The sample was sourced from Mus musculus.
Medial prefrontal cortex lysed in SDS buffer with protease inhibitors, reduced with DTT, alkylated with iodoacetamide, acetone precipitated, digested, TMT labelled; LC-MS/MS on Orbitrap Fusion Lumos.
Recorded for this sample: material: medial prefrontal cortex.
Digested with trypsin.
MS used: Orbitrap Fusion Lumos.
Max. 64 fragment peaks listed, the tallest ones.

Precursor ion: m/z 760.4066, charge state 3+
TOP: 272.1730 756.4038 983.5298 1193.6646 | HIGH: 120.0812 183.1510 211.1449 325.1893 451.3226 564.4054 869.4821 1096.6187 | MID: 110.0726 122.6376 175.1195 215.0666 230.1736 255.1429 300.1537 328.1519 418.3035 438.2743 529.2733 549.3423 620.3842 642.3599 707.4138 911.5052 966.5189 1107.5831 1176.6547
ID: [TMTpro]-IMASFGNFANDNEIK[TMTpro]
Confidence: high
Mods: a TMTpro tag on the N-terminus and a TMTpro tag on K15; Calculated mass: 2278.1913 Da; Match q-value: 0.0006; Protein: Huntingtin (Htt, P42859); Position in protein: 214-228; Organism: Mus musculus; Neutral mass: 2278.198 Da
Fragment ions:
y1	451.3226
y2	564.4054
b1	418.3035
b2	549.3423
b3	620.3842
b4	707.4138
b6	911.5052
F immonium	120.0812